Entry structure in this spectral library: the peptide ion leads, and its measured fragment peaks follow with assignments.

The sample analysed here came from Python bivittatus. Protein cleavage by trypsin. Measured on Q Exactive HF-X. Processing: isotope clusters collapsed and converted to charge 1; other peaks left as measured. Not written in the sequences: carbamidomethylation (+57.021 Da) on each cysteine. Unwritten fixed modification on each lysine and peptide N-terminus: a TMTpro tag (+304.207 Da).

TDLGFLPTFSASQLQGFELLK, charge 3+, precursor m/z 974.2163
```text
1968.040, 4 <b16>
1782.961, 5 <b14>
1541.818, 3 <b12>
1454.785, 3 <b11>
1436.772, 4 <b11-18>
1383.749, 3 <b10>
1296.718, 4 <b9>
1278.707, 8 <b9-18>
1251.767, 5 <y8>
1149.649, 8 <b8>
1138.680, 9 <y7>
1131.638, 6 <b8-18>
1121.655, 7 <y7-17>
1120.666, 3 <y7-18>
1010.621, 26 <y6>
954.602, 3 <y5 isotope>
953.602, 3 <y5>
951.547, 100 <b6>
923.552, 7 <a6>
838.463, 48 <b5>
832.421, 3
810.469, 7 <a5>
806.531, 15 <y4>
788.522, 3 <y4-18>
719.336, 4
701.326, 3
691.395, 10 <b4>
677.488, 16 <y3>
634.374, 6 <b3>
564.404, 27 <y2>
521.289, 8 <b2>
486.235, 3
451.320, 43 <y1>
433.208, 3 <internal DLGF>
415.198, 8
328.166, 3
216.098, 4 <internal SQ>
199.108, 3 <internal PT>
181.097, 6 <internal PT-18>
120.081, 10 <imm F>
```
Probability: 99%

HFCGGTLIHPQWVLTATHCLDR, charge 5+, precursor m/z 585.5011
```text
2035.072, 7 <b15-17>
1838.952, 11 <b13 isotope>
1837.950, 9 <b13>
1738.881, 21 <b12>
1710.888, 12 <a12>
1596.798, 8 <y13>
1552.801, 7 <b11>
1327.688, 11 <b9>
1289.790, 11
1190.632, 13 <b8>
1170.648, 7
1086.538, 22 <y9>
1077.546, 16 <b7>
1059.535, 9
973.452, 23 <y8>
964.463, 20 <b6>
946.452, 30 <b6-18>
872.404, 13 <y7>
801.367, 19 <y6>
721.377, 7 <a3>
700.319, 32 <y5>
652.316, 7
589.342, 10 <b2>
563.261, 30 <y4>
451.320, 9
442.273, 42 <b1>
418.299, 9
414.279, 11 <a1>
412.201, 9 <internal PQW>
403.230, 7 <y3>
323.225, 10
305.215, 10 <whole tag>
226.119, 15 <internal PQ>
221.640, 9 <b1^2+>
207.643, 13
175.119, 21 <y1>
159.092, 7 <imm W>
120.081, 43 <imm F>
115.087, 7
110.072, 100 <imm H>
```
Probability: 99%

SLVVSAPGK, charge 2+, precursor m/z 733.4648
```text
1465.923, 64 <precursor>
1465.829, 6
1447.912, 4
1310.806, 28
1309.696, 7
1305.792, 25
1304.682, 4
1291.789, 3
1287.777, 3
961.601, 7 <y7>
862.534, 22 <y6>
861.537, 15 <b6>
843.526, 21 <b6-18>
833.541, 4 <a6>
790.500, 23 <b5>
772.489, 11 <b5-18>
763.464, 26 <y5>
703.468, 30 <b4>
676.432, 16 <y4>
675.472, 3 <a4>
605.395, 100 <y3>
604.399, 42 <b3>
576.404, 8 <a3>
508.342, 5 <y2>
505.331, 30 <b2>
487.320, 4 <b2-18>
477.336, 7 <a2>
451.320, 16 <y1>
450.277, 4
444.256, 5
392.247, 25 <b1>
376.252, 5
305.214, 13 <whole tag>
233.180, 7
232.177, 4
230.170, 17
229.093, 3
183.149, 4
175.119, 5
110.072, 3
```
Probability: 99%